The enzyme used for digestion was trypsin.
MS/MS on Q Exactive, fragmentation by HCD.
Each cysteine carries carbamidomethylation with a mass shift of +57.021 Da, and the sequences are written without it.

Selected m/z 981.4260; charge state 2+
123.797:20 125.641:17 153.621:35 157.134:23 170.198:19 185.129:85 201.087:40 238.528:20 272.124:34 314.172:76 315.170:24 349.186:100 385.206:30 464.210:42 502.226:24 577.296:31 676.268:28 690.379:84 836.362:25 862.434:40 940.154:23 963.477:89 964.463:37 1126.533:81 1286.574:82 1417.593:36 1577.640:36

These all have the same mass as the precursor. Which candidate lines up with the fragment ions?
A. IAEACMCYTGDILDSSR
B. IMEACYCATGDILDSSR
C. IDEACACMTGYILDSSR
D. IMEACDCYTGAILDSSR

IAEACMCYTGDILDSSR, choice A. Ion matches (b and y): 14 for A, 6 for B, 4 for C and 4 for D.

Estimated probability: 99%
Marked peaks: a2 (157.134); b2 (185.129); AE internal (201.087); AEA internal (272.124); b3 (314.172); y3 (349.186); b4 (385.206); y4 (464.210); y5 (577.296); b6 (676.268); y6 (690.379); y8 (862.434); y9 (963.477); y10 (1126.533); y11 (1286.574); y12 (1417.593); y13 (1577.640)